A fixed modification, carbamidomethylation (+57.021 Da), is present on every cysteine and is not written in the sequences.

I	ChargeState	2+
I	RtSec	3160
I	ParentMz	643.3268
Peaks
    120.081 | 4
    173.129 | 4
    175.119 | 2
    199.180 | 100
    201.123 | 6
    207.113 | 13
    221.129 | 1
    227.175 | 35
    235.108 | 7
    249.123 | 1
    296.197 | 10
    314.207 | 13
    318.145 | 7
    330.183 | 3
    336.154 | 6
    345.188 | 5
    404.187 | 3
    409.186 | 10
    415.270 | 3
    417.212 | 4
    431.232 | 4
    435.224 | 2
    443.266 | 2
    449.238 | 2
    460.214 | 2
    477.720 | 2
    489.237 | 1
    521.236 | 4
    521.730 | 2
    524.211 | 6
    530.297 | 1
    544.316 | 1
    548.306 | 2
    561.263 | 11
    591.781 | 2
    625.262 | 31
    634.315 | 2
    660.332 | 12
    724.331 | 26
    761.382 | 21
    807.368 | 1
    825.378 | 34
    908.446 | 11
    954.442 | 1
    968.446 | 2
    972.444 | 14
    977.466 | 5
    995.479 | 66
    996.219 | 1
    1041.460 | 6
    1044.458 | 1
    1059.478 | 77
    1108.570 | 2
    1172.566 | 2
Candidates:
  LISFTVTDSM[Oxidation]R, almost certain
Molecular formula: C55H92N14O19S; Calculated mass: 1284.6384 Da; Error: +0.5 ppm; Explained intensity: 95%; Bonds covered: 9 of 10; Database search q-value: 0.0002; Neutral mass: 1284.639 Da; Order not shown by the fragments: S9-M10
Peak annotations: y1 at 175.119 | y3 at 409.186 | y4 at 524.211 | y5 at 625.262 | y6 at 724.331 | y7 at 825.378 | y8 at 972.444 | y9 at 1059.478 | y10 at 1172.566 | b2 at 227.175 | b3 at 314.207 | y3-CH4SO at 345.188 | y4-CH4SO at 460.214 | y5-CH4SO at 561.263 | y6-CH4SO at 660.332 | y7-CH4SO at 761.382 | y7-H2O at 807.368 | y7-H2O++ at 404.187 | y8-CH4SO at 908.446 | y8-H2O at 954.442 | y8-H2O++ at 477.720 | y9-CH4SO at 995.479 | y9-H2O at 1041.460 | y9-H2O++ at 521.236 | y9-NH3++ at 521.730 | y10-CH4SO at 1108.570 | b3-H2O at 296.197 | b4-H2O at 443.266 | b5-H2O at 544.316 | a2 at 199.180 | precursor-H2O++ at 634.315 | internal IS-CO at 173.129 | internal IS at 201.123 | internal SF-CO at 207.113 | internal FT-CO at 221.129 | internal SF at 235.108 | internal FT at 249.123 | internal SFT-H2O at 318.145 | internal SFT at 336.154 | internal SFTV at 435.224 | internal ISFT at 449.238 | imm(F) at 120.081

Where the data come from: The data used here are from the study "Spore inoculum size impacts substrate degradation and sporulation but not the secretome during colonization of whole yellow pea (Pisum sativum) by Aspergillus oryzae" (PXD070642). Species listed for the study: Lathyrus oleraceus and Aspergillus oryzae RIB40. Sample details: material: aqueous extract of colonized pea; time: 7 days; medium: whole yellow pea (solid-state fermentation). The digest was prepared with trypsin. Instrument for these spectra: Orbitrap Exploris 480.